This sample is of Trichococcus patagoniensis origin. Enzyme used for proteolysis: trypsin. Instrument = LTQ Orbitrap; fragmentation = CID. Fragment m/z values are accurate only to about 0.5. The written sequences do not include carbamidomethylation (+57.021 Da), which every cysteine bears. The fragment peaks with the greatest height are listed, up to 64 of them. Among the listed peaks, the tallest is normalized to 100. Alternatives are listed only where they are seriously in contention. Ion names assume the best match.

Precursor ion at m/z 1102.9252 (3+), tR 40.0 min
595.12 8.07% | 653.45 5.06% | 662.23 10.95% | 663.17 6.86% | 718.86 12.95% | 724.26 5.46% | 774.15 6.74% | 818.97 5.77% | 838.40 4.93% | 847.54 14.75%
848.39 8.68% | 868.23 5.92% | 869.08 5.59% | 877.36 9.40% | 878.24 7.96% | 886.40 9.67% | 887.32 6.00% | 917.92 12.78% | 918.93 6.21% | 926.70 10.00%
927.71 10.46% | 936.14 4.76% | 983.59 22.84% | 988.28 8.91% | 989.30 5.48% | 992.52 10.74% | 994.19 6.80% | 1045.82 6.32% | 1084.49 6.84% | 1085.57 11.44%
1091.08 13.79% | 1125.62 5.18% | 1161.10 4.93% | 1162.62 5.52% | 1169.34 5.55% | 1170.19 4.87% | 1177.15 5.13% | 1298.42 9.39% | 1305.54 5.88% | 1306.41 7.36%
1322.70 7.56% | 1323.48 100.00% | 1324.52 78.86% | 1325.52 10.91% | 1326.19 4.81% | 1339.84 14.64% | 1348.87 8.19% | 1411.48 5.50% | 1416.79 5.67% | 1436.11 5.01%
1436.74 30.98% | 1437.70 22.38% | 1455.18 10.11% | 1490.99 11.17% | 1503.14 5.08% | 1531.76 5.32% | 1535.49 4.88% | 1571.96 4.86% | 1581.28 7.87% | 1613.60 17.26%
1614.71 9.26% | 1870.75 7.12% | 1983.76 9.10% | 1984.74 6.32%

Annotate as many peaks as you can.
- y12, 1323.48
- y12 iso1, 1324.52
- y13, 1436.74
- b20-H2O++ or b10, 983.59
- y13 iso1, 1437.70
- b16, 1613.60
- y16++, 847.54
- y13++, 718.86
- y12++, 662.23
- b20++, 992.52
- y27++, 1455.18
- b19-H2O++ or y26-NH3+++, 926.70
- b18++, 886.40
- b18-H2O++, 877.36
- b13, 1298.42
- b16 iso1, 1614.71
- b20, 1983.76
- y9, 988.28
- b7-NH3, 595.12
- b19, 1870.75
- y7, 774.15
- y30+++, 1045.82
- b20 iso1, 1984.74
- b9, 868.23
- y12-H2O, 1305.54
- y15++, 818.97
- b27++, 1416.79
- b12, 1169.34
- y22++, 1162.62
- b14, 1411.48
- y9 iso1, 989.30
- y10, 1125.62
- y16-H2O++, 838.40
- b12 iso1, 1170.19

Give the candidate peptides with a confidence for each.
- GNGVANVQKDSVELSDGTVIPTHTLIWTAGVK (0.99)

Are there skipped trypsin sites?
The count is 1, after K9.

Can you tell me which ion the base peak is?
That's y12 at m/z 1323.48, in other words the last 12 residues (PTHTLIWTAGVK), charge 1+.

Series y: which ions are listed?
y7, y9, y10, y12, y13, y15, y16, y22, y27 and y30.

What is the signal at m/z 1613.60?
The ion b16 accounts for m/z 1613.60: the first 16 residues (GNGVANVQKDSVELSD), charge 1+.